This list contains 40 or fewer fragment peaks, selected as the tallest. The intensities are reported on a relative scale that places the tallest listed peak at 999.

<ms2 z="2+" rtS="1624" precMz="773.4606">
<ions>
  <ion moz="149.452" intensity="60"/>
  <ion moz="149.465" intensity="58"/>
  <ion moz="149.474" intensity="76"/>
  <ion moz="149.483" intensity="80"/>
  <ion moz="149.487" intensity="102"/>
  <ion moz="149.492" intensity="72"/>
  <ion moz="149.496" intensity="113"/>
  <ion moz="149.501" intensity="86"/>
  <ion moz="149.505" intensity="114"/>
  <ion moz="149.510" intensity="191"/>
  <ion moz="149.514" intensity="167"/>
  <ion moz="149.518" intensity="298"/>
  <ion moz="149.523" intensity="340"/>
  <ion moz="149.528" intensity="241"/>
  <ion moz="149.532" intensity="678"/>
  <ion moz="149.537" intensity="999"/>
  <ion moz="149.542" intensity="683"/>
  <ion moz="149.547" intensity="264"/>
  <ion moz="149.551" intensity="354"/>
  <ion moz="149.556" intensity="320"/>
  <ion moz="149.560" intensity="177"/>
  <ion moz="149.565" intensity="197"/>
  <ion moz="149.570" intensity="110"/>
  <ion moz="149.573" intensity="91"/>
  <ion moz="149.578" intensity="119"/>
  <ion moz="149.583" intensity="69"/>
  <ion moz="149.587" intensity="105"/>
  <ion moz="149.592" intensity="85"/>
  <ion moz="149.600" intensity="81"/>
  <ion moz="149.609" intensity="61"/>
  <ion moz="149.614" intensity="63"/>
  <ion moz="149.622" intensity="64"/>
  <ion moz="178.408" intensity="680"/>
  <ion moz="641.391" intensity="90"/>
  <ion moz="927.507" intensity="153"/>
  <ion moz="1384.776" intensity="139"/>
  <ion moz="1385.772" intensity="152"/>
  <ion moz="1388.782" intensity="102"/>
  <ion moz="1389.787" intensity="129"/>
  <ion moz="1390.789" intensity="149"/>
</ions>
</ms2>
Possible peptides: not identified
Neutral mass: 1544.907 Da

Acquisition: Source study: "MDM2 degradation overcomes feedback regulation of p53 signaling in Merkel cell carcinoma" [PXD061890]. Taxon: Homo sapiens. Proteolysis: trypsin. Instrument: Orbitrap Fusion Lumos; fragmentation: HCD.